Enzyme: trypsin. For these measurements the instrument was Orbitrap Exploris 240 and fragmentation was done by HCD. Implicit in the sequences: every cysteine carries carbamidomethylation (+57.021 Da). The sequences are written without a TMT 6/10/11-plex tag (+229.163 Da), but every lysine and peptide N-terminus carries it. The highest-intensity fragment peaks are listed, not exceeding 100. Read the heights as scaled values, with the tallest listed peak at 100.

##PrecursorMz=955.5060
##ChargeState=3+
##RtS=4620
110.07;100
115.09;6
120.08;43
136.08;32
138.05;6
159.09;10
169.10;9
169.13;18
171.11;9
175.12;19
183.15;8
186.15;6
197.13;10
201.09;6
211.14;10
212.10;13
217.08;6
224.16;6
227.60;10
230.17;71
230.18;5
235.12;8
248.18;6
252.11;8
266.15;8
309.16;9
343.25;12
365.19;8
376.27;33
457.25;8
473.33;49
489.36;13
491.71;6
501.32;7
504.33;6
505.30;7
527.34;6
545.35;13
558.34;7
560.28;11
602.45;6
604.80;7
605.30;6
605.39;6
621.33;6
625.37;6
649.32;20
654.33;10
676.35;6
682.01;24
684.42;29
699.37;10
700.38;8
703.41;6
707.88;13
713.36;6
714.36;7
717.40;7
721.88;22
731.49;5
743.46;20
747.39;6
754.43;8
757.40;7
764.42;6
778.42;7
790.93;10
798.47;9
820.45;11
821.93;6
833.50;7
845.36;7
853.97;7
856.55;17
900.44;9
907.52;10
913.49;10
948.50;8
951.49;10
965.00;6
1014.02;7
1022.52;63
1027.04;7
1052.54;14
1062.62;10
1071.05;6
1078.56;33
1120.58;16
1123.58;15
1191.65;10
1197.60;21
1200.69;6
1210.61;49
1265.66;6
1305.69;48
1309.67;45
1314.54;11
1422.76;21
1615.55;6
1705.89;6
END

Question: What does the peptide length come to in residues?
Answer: 25 residues long.

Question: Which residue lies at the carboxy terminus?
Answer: Arginine (R)

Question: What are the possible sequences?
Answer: LTTPTYGDLNHLVSATMSGVTTSLR
Reliability: 99%

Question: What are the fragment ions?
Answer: 110.07 [imm(H)], 136.08 [imm(Y)], 175.12 [y1], 230.17 [intact tag], 343.25 [b1], 365.19 [internal LNH], 527.34 [b3-H2O], 545.35 [b3], 713.36 [b11-NH3(2+)], 721.88 [b11(2+)], 778.42 [b12(2+)], 820.45 [y8], 948.50 [b16-H2O(2+)], 951.49 [y9], 1014.02 [b17-H2O(2+)], 1052.54 [y10], 1078.56 [b8], 1123.58 [y11], 1191.65 [b9], 1210.61 [y12], 1305.69 [b10], 1309.67 [y13], 1422.76 [y14]